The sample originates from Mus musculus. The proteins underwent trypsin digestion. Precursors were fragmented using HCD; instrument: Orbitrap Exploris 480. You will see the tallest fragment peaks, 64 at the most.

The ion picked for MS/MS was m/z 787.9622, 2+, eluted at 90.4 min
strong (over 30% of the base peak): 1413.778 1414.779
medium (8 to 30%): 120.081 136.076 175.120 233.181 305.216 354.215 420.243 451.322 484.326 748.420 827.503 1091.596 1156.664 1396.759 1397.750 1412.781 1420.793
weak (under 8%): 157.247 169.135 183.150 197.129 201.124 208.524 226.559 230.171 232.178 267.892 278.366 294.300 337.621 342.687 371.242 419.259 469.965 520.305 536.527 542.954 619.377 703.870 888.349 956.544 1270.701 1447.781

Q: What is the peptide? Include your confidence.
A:
- [TMTpro]-NTVEITELPVR 0.99

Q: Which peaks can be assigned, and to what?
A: 484.326 [y4], 175.120 [y1], 354.215 [y3-NH3], 748.420 [b4], 1091.596 [b7], 305.216 [cleaved tag], 827.503 [y7], 1156.664 [y10], 371.242 [y3], 419.259 [b1], 619.377 [b3], 520.305 [b2], 956.544 [y8]

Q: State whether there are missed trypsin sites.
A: There are none.